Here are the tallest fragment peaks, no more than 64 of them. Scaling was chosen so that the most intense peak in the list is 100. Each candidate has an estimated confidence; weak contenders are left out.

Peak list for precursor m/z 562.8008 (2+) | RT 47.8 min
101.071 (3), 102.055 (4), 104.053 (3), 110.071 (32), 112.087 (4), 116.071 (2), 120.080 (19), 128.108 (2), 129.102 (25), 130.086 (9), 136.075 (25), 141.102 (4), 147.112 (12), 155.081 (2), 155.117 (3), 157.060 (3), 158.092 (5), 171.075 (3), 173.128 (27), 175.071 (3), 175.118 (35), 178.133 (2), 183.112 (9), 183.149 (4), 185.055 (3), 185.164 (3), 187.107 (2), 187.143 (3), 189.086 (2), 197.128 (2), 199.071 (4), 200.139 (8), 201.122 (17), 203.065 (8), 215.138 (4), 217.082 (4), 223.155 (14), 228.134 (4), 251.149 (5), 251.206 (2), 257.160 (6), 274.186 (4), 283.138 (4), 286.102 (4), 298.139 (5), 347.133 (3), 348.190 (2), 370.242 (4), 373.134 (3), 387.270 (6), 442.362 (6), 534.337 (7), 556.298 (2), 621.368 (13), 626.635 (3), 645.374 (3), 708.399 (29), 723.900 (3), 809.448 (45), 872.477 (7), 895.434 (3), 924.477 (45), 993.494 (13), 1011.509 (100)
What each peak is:
y1+ +R: 175.118
y2+ +V: 274.186
y3+ +L: 387.270
y4+ +F: 534.337
y5+ +S: 621.368
y6+ +S: 708.399
y7+ +T: 809.448
y8+ +D: 924.477
y9+ +S: 1011.509
b2+ +IS: 201.122
y1-NH3+: 158.092
y2-NH3+: 257.160
y3-NH3+: 370.242
y9-H2O+: 993.494
b2-H2O+: 183.112
b3-H2O+: 298.139
a2+: 173.128
int(SS-H2O): 157.060
int(TS-H2O): 171.075
int(SS): 175.071
int(SD-H2O): 185.055
int(TS): 189.086
int(DT-H2O): 199.071
int(SD): 203.065
int(DT): 217.082
int(SFL): 348.190
immonium R-NH3: 112.087
immonium F: 120.080
Interpretation: ISDTSSFLVR
Certainty: confident
Mods: none
Precursor mass error: -0.3 ppm
Bond coverage: 9 of 9
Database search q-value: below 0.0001
Precursor neutral mass: 1123.587 Da

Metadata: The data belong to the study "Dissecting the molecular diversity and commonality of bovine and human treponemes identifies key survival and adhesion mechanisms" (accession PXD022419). The sample: material: cell pellet. Digestion enzyme: trypsin. The experiment used Q Exactive as its mass spectrometer.